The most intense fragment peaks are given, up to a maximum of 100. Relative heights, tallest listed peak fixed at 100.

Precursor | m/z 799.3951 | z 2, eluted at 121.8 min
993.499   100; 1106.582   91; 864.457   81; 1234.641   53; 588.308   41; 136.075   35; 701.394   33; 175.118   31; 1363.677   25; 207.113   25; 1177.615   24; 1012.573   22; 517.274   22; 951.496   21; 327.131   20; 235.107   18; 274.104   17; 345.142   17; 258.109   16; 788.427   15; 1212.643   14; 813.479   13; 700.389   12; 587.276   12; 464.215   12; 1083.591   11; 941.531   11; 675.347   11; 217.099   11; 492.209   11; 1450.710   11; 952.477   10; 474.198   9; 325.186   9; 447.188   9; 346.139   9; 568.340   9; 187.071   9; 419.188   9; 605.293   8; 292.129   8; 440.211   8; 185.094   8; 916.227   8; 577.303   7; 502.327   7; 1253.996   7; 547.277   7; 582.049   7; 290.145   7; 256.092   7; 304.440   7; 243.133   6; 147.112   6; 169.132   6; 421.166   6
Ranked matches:
1. FSEGALEYLANLDR 99%
Modifications: none
Molecular formula: C71H108N18O24
Theoretical neutral mass: 1596.7784 Da
Backbone bonds with an ion: 12 of 13
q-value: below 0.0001
Organism: Homo sapiens
Fragment ions:
y8	993.499
y9	1106.582
y7	864.457
y11	1234.641
y5	588.308
Imm-Y	136.075
y6	701.394
y1	175.118
y12	1363.677
a2	207.113
y10	1177.615
y4	517.274
b2	235.107
internal SEG	274.104
internal SEGA	345.142
internal EGA	258.109
b6-18	587.276
a5	464.215
b2-18	217.099
b5	492.209
y13	1450.710
b5-18	474.198
b3-18	346.139
internal EG	187.071
b6	605.293
y2	290.145
internal SEG-18	256.092
internal LE	243.133
b4	421.166

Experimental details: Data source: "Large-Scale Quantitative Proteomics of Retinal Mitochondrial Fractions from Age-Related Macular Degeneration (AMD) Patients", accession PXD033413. Source organism: Homo sapiens. Experimental condition: material: retinal pigment epithelium, organelle-enriched fraction; clinical group: early AMD (Minnesota Grading System stage 2). Protein cleavage by trypsin. Tandem mass spectra were obtained on Orbitrap Fusion Lumos.